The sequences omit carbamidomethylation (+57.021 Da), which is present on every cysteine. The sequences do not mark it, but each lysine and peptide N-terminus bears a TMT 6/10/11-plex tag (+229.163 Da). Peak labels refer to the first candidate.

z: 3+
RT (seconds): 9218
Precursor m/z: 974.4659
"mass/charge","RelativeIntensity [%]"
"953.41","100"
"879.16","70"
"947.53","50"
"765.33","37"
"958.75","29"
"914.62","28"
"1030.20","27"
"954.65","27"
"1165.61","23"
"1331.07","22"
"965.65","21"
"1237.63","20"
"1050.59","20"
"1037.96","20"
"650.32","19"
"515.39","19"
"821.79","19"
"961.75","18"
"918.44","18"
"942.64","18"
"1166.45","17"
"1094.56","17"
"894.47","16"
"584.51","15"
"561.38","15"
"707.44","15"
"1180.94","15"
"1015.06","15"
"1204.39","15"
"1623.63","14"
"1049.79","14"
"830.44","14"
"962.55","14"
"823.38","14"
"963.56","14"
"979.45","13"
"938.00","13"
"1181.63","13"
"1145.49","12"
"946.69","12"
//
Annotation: 879.16 (b13++) | 947.53 (y9-H2O) | 765.33 (b11++) | 914.62 (b14++) | 1165.61 (y11) | 965.65 (y9) | 1237.63 (b20++) | 515.39 (b3) | 821.79 (b12++) | 961.75 (b6) | 1166.45 (y11 isotope) | 1094.56 (y10) | 894.47 (y8) | 561.38 (y5) | 707.44 (b10++) | 1180.94 (b19++) | 1204.39 (y21++) | 1623.63 (y15) | 823.38 (y7) | 979.45 (b15++)
ID: AVDWIFSHIDDLDAEAAM(+15.99)DISEGR
Conf.: 0.99
Modified residues: oxidation on M18 | Formula: C124[13C]4H194N31[15N]O44S | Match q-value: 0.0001 | Protein match: Ubiquitin carboxyl-terminal hydrolase 5 (USP5, P45974) | Residues whose order the peaks leave open: A1-D3, W4-F6, S7-I9, M18-D19, S21-R24

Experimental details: Biological source: Homo sapiens. Protein cleavage by trypsin. Spectra from Orbitrap Fusion Lumos, fragmentation method CID. Low-resolution MS/MS; allow 0.5 m/z on fragment masses.